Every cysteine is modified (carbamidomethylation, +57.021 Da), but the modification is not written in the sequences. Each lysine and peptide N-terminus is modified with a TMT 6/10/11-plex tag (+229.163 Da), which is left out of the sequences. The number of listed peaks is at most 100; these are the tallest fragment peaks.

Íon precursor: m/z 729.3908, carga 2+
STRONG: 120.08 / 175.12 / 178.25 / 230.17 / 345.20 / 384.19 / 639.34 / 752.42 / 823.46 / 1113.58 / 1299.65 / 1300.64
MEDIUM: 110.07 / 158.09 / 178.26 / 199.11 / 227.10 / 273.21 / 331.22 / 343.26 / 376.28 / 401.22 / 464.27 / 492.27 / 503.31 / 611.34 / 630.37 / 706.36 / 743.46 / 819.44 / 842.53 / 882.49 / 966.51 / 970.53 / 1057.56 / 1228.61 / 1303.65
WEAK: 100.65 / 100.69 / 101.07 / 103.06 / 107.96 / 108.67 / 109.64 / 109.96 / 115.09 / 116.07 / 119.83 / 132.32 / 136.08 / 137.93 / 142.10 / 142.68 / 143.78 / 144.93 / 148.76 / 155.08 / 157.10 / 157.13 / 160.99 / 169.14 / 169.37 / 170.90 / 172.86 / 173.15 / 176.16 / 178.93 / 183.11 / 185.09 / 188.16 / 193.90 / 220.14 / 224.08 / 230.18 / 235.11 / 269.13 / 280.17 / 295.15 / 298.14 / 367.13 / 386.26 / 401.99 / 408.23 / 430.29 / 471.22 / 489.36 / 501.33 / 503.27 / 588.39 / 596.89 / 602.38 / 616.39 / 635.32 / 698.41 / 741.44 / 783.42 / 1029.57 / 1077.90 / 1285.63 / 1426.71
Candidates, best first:
  DFFLAFSPER | almost certain, 99%
Calculated mass: 1456.7554 Da
Matched intensity: 45%
Bonds covered: 8 of 9
Organism: Desulfitobacterium hafniense
Precursor neutral mass: 1456.767 Da
Order taken from the database: P8-E9
Ion assignments:
ion	m/z
Imm-F	120.08
y1-17	158.09
y1	175.12
tag ion	230.17
b1	345.20
y3-17	384.19
y3	401.22
FFL internal	408.23
a2	464.27
y4-17	471.22
b2	492.27
a3	611.34
y5	635.32
b3	639.34
y6	706.36
b4	752.42
y7	819.44
b5	823.46
y8	966.51
b6	970.53
a7	1029.57
b7	1057.56
y9	1113.58

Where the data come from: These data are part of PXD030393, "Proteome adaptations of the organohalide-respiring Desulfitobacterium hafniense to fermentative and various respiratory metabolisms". The biological material was derived from Desulfitobacterium hafniense DCB-2. Sample conditions: strain: DCB-2; material: cells; extract: OFF-Gel peptide fraction; fraction: 02. Peptides were produced with trypsin as the protease. Instrument: Orbitrap Fusion Lumos; fragmentation: HCD.